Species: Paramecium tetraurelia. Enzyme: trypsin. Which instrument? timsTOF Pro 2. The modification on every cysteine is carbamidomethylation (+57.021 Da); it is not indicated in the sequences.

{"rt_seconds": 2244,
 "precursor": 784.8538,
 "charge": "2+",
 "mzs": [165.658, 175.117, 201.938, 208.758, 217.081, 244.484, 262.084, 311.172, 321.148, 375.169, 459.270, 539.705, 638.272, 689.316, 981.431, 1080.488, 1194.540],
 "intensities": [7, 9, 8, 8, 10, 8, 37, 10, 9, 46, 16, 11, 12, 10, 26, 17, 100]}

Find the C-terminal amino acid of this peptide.
Arginine, written R.

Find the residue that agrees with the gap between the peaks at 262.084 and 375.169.
Subtraction gives 113.085, which matches the residue mass of leucine or isoleucine (L/I) (113.084).

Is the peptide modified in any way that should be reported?
Yes. Modification entry: oxidation on M1 and deamidation on Q6.

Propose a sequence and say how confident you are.
M(+15.99)NINVQ(+0.98)YDDGQVR [95%]

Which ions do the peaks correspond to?
175.12: y1
459.27: y4
689.32: y6
981.43: y8
1080.49: y9
1194.54: y10
262.08: b2
375.17: b3
311.17: b3-CH4SO

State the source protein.
PiggyBac transposable element-derived protein domain-containing protein (GSPATT00016627001, A0DFJ7), residues 85 to 97.

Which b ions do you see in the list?
b2 and b3.

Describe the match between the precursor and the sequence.
Referenced to the computed m/z of 784.8541, the error is -0.4 ppm.

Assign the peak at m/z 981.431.
m/z 981.431 is assigned as y8, that is, the last 8 residues (QYDDGQVR), charge 1+.